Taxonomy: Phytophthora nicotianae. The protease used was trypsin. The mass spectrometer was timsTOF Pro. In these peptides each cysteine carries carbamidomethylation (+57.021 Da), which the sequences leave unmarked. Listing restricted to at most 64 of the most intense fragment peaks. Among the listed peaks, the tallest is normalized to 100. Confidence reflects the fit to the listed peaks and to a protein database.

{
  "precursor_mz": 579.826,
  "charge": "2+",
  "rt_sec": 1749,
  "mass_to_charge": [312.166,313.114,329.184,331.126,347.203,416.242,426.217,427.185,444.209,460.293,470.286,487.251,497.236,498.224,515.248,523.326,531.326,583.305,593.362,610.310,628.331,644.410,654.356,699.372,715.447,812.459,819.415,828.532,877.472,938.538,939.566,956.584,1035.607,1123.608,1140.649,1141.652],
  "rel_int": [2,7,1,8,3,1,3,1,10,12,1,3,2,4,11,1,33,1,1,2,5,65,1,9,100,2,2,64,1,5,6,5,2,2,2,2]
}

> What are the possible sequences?
- DSQLALALATR (confidence 99%)

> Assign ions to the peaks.
b3-18 = 313.11; internal SQL = 329.18; b3 = 331.13; y3 = 347.20; b4-17 = 427.19; b4 = 444.21; y4 = 460.29; y9-17^2 = 470.29; a5 = 487.25; b5-18 = 497.24; b5-17 = 498.22; b5 = 515.25; y5 = 531.33; b6 = 628.33; y6 = 644.41; b7 = 699.37; y7 = 715.45; b8 = 812.46; y8 = 828.53; y9-17 = 939.57; y9 = 956.58

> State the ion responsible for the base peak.
m/z 715.447 is labelled y7, which refers to the last 7 residues (ALALATR), charge 1+.

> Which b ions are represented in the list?
b3, b4, b5, b6, b7 and b8.

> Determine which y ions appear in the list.
y3, y4, y5, y6, y7, y8 and y9.